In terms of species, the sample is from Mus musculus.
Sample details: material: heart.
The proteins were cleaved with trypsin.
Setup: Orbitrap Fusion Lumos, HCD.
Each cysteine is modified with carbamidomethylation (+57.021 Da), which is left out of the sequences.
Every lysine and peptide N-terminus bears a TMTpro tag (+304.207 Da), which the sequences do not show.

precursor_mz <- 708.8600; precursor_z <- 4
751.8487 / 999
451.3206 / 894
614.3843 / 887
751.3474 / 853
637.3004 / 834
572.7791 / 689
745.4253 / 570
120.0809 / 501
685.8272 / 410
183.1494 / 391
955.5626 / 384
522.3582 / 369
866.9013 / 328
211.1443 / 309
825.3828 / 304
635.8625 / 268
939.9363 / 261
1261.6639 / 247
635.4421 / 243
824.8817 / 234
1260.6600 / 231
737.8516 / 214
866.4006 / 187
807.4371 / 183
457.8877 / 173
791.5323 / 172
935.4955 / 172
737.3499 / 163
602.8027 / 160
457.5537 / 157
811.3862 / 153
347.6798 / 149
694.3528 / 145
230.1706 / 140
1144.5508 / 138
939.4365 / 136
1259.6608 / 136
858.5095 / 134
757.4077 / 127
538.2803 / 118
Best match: RGHNEMDEPMFTQPLMYK
Chance of being right: 0.99
Mods: only the fixed ones; Calculated monoisotopic mass: 2831.4054 Da; Precursor mass error: +1.9 ppm; Matched intensity: 74%; Cleavages seen: 10 of 17; Protein match: 2-oxoglutarate dehydrogenase-like, mitochondrial (Ogdhl, E9Q7L0); Taxon: Mus musculus
What each peak is:
- b10++ isotope, 751.8487
- y1, 451.3206
- y2, 614.3843
- b10++, 751.3474
- b8++, 637.3004
- b7++, 572.7791
- y3, 745.4253
- F immonium, 120.0809
- b9++, 685.8272
- int(PL-CO), 183.1494
- y5, 955.5626
- b12-H2O++ isotope, 866.9013
- int(PL), 211.1443
- b11++ isotope, 825.3828
- b13++ isotope, 939.9363
- b11++, 824.8817
- b12-H2O++, 866.4006
- b9+++ isotope, 457.8877
- b9+++, 457.5537
- b7, 1144.5508
- b13++, 939.4365
- y4, 858.5095